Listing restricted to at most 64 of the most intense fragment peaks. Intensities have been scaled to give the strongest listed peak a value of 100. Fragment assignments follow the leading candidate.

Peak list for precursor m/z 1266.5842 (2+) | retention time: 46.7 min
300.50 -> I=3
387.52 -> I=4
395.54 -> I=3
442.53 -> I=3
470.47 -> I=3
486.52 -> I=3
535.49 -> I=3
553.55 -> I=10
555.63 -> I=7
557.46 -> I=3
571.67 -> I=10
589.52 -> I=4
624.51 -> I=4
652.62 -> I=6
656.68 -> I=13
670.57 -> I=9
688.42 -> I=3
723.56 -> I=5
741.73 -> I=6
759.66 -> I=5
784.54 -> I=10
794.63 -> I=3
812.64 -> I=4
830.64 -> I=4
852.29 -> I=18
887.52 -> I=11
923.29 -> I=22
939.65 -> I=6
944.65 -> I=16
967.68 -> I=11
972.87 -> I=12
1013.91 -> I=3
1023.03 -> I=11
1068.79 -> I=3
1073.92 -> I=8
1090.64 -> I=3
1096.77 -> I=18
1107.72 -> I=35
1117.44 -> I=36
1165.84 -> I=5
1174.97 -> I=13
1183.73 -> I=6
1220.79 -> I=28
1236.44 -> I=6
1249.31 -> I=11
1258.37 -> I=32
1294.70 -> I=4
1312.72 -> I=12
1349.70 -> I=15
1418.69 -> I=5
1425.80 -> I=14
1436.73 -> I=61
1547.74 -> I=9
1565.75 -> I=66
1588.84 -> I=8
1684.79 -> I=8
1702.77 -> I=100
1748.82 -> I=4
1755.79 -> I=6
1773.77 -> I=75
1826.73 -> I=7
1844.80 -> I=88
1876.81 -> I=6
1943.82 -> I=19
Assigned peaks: b3 (300.50) | b4 (387.52) | y3 (395.54) | b5-H2O (470.47) | b6 (589.52) | y5 or b13++ (656.68) | b7-H2O (670.57) | b7 (688.42) | b8 (759.66) | y6 (784.54) | b9-H2O (812.64) | b9 (830.64) | y13++ (852.29) | y14++ (887.52) | y15++ (923.29) | a10 (939.65) | y7 (944.65) | b10 (967.68) | y16++ (972.87) | y17++ (1023.03) | y18++ (1073.92) | y8-NH3 (1090.64) | b11 (1096.77) | y8 (1107.72) | y19++ (1117.44) | y20++ (1174.97) | b12 (1183.73) | y9 (1220.79) | b13-H2O (1294.70) | b13 (1312.72) | y10 (1349.70) | y11-H2O (1418.69) | b14 (1425.80) | y11 (1436.73) | y12-H2O (1547.74) | y12 (1565.75) | b15 (1588.84) | y13-H2O (1684.79) | y13 (1702.77) | b16 (1748.82) | y14-H2O (1755.79) | y14 (1773.77) | y15 (1844.80) | b17 (1876.81) | y16 (1943.82)
Rank 1: ALDSTTVAAHESEIYC[+57.0215]KTC[+57.0215]YGR
Estimated probability: 99%
Modifications: carbamidomethylation on C16 and carbamidomethylation on C19
Formula: C106H166N30O38S2
Theoretical neutral mass: 2531.1421 Da
Backbone bonds with an ion: 17 of 21
Taxon: Pogona vitticeps
Order not shown by the fragments: A1-L2, T18-C19, Y20-R22

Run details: Source organism: Pogona vitticeps. The protease here was trypsin. The instrument used was Orbitrap Fusion Lumos. MS2 resolution: low (0.5 m/z tolerance).